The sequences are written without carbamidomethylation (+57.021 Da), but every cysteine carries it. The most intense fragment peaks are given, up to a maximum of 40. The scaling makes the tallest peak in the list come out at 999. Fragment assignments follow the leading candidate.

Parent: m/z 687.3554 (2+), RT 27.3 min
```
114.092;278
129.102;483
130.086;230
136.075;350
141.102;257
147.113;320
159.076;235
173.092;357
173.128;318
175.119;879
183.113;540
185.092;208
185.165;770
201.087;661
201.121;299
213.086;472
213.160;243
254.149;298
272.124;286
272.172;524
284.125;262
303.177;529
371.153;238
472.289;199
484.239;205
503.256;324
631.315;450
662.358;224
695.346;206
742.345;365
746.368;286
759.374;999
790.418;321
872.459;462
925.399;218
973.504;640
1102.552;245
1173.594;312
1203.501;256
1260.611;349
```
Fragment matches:
y(1)	175.119
y(2)	303.177
y(4)	503.256
y(5)	631.315
y(6)	759.374
y(7)	872.459
y(8)	973.504
y(9)	1102.552
y(10)	1173.594
y(11)	1260.611
b(2)	201.121
y(6)-NH3	742.345
b(2)-H2O	183.113
b(3)-H2O	254.149
b(5)-H2O	484.239
a(2)	173.128
int. SA	159.076
int. AE-CO	173.092
int. AE	201.087
Assignment: ISAETIQQAEQR, probability 99%
Modifications: none
Elemental formula: C56H96N18O22
Monoisotopic mass: 1372.6947 Da
Protein match: Uncharacterized protein (PTTT1_LOCUS38786, A0A8J9X550)
Residues: 3-14
Organism: Phaeodactylum tricornutum

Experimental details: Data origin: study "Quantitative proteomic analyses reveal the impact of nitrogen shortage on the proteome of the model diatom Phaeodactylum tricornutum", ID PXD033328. Species sampled: Phaeodactylum tricornutum. Sample conditions: strain: Pt1 CCMP2561; material: cells; time: 7 days. For digestion, trypsin was used. Instrument used: Q Exactive HF. Fragmentation used: HCD.